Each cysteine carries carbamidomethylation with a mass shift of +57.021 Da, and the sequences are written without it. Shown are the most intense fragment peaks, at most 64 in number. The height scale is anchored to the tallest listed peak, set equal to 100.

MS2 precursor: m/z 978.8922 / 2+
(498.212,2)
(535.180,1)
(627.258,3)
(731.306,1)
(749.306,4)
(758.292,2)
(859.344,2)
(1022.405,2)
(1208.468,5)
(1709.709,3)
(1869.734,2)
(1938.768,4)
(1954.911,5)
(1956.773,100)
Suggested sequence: SCTEGK[+86.0368]GEYTMEYCR
Estimated probability: 90%
Modified residues: hydroxyisobutyrylation on K6
Molecular formula: C79H121N21O31S3
Mass error: -0.1 ppm
Intensity explained: 94%
Cleavages seen: 9 of 14
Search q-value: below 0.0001
Species: Mus musculus
Measured neutral mass: 1955.770 Da
Stretches of unproven order: T3-G5, G7-E8, Y13-R15
Peak identities: 498.212 = y3, 535.180 = b5, 627.258 = y4, 731.306 = b6-H2O, 749.306 = b6, 758.292 = y5, 859.344 = y6, 1022.405 = y7, 1208.468 = y9, 1709.709 = y13, 1869.734 = y14, 1956.773 = parent

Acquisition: This sample is of Mus musculus origin. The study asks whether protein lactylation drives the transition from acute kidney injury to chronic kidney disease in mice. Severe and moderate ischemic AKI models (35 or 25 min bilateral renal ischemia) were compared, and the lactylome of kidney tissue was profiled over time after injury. The sample: material: kidney. Proteolysis: trypsin. Instrument used: timsTOF Pro. These are deconvoluted peaks, so an ion of higher charge, the precursor included, can appear at its 1+ m/z.